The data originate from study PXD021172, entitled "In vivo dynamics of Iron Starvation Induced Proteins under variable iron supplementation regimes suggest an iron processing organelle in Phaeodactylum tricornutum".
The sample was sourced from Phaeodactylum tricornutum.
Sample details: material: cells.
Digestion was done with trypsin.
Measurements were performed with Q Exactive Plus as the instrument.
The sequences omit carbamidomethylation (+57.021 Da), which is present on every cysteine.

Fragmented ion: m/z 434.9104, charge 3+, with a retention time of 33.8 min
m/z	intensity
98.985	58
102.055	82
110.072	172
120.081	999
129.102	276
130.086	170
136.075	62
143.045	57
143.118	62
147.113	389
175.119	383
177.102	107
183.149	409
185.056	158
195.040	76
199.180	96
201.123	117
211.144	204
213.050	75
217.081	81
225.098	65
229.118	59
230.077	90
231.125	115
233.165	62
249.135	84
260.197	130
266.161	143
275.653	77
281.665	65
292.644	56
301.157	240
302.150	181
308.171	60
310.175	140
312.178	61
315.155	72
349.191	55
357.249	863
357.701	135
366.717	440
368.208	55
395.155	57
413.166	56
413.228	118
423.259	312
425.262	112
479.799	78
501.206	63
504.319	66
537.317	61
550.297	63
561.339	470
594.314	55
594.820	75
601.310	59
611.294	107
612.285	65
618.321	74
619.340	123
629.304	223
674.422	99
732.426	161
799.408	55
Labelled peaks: y1+ (147.113), y2+ (260.197), y3+ (357.249), y4+ (504.319), y5+ (561.339), y6+ (674.422), b2+ (266.161), b3++ (177.102), b5+ (629.304), b5++ (315.155), b7+ (799.408), y1-H2O+ (129.102), y1-NH3+ (130.086), b2-NH3+ (249.135), b5-H2O+ (611.294), a5+ (601.310), internal PI-CO (183.149), internal PI (211.144), internal SE (217.081), internal HS (225.098), internal GFP (302.150), internal HSEF (501.206), imm(E) (102.055), imm(H) (110.072), imm(F) (120.081)
ID: KHSEFIGFPIK
Match confidence: confident
Other contenders: none in contention
Precursor error: -2.9 ppm
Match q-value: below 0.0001
Protein match: Heat shock protein 90 (Q5DK78)
Species: Phaeodactylum tricornutum
Observed mass: 1301.709 Da